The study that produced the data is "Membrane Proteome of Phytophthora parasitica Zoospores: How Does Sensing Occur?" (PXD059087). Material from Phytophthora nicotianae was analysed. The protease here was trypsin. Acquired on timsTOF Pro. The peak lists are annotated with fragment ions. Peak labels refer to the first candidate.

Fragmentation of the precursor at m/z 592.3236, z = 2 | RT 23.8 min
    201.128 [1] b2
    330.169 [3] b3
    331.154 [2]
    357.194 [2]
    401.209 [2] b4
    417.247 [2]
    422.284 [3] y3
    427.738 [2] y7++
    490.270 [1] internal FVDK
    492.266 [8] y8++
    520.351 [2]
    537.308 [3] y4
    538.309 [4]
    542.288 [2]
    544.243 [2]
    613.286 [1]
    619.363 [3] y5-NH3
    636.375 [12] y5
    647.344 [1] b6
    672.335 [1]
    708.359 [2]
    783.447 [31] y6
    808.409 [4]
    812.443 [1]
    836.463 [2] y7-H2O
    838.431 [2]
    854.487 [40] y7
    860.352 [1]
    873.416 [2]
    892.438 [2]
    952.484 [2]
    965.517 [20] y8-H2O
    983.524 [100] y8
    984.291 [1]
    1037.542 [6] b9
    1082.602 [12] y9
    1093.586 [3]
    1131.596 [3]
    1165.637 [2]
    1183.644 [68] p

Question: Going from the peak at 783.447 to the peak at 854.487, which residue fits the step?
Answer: The two peaks differ by 71.040; this matches alanine (A), residue mass 71.037.

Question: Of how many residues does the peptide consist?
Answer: Its length is 10 residues.

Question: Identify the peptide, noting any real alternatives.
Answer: TVEAFVDKFK [very high]

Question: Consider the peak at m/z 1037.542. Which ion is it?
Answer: mz=1037.542; ion=b9; description=the first 9 residues (TVEAFVDKF), charge 1+

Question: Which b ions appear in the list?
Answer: b2, b3, b4, b6 and b9.

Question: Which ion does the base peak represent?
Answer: That peak, m/z 983.524, is y8: the last 8 residues (EAFVDKFK), charge 1+.